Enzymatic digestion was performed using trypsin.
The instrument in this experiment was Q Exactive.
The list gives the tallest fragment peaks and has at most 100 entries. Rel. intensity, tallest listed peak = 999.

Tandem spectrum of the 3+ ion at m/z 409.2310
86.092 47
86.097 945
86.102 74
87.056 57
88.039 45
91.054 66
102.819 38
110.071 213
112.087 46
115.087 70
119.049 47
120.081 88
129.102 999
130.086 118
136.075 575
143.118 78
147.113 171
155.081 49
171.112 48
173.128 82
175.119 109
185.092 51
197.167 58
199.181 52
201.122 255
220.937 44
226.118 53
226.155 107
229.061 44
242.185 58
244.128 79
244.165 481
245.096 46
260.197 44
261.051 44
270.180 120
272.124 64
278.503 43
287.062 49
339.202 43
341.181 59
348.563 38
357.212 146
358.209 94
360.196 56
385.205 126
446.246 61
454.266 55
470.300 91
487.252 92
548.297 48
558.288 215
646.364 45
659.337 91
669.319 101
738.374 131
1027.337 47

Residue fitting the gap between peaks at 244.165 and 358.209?
Peak-to-peak difference 114.044; matches asparagine (N), residue mass 114.043.

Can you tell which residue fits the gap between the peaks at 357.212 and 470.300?
That is a gap of 113.088, so it matches leucine or isoleucine (L/I) (residue mass 113.084).

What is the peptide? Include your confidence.
LKDIPTAENPK, probability 99%

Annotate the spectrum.
y1-H2O = 129.102, imm. L/I = 86.097, y2 = 244.165, y5 = 558.288, y1 = 147.113, b3 = 357.212, y7-H2O = 738.374, y1-NH3 = 130.086, y2-H2O = 226.155, y3 = 358.209, y4 = 487.252, b4 = 470.300, y6 = 659.337, y4 2+ = 244.128, y3-NH3 = 341.181, b2 = 242.185, imm. N = 87.056, internal-KDIP = 454.266, y10-NH3 2+ = 548.297, imm. D = 88.039, b3-H2O = 339.202

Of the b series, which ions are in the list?
b2, b3 and b4.